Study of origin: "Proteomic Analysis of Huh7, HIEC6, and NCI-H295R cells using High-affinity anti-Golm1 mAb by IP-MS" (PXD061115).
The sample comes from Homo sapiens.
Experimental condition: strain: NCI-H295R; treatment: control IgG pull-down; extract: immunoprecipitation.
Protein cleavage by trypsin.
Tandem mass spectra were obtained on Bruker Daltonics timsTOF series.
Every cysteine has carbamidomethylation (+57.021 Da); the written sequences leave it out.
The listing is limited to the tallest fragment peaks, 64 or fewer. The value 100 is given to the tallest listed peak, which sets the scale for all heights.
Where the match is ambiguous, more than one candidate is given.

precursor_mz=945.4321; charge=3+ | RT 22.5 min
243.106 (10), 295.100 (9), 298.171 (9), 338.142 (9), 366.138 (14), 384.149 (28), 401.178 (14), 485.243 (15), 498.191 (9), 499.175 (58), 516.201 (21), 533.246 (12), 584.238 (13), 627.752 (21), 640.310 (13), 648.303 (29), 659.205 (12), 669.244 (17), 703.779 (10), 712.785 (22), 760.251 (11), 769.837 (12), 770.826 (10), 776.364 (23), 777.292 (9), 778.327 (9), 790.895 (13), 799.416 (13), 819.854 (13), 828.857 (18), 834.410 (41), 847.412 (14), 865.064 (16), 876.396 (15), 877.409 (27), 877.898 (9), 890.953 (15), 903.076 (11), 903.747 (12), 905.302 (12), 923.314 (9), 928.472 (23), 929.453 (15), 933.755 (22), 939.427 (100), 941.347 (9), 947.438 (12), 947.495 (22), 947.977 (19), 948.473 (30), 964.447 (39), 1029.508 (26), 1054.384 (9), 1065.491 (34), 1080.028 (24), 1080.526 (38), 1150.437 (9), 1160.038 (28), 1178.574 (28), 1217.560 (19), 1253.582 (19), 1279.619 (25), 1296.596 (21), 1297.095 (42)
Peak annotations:
- y4, 485.243
- y5 +Y, 648.303
- y6 +Q, 776.364
- y7 +T, 877.409
- y8 +S, 964.447
- y9 +T, 1065.491
- y9^2, 533.246
- y10 +L, 1178.574
- y11 +T, 1279.619
- y11^2, 640.310
- y14^2 +STL, 790.895
- y15^2 +S, 834.410
- y16^2 +L, 890.953
- y17^2 +N, 947.977
- y18^2 +Y, 1029.508
- y19^2 +T, 1080.028
- y20^2 +C, 1160.038
- y21^2 +D, 1217.560
- y23^2 +SA, 1296.596
- b2 +QN, 243.106
- b4 +SA, 401.178
- b5 +D, 516.201
- b7 +CT, 777.292
- b9 +YN, 1054.384
- b4-NH3, 384.149
- b5-H2O, 498.191
- b5-NH3, 499.175
- b6-NH3, 659.205
- b7-NH3, 760.251
- b8-NH3, 923.314
- b10-NH3, 1150.437
- precursor-H2O^3, 939.427
- y17^2 M+1, 948.473
- y19^2 M+1, 1080.526
- y23^2 M+1, 1297.095
Likeliest peptide: QNSADCTYNLSSTLTLTSTQYNSHK (0.99)
Chemical formula: C117H184N34O46S; Calculated monoisotopic mass: 2833.2825 Da; Explained intensity: 68%; Bonds covered: 17 of 24; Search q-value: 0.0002; Neutral mass: 2833.274 Da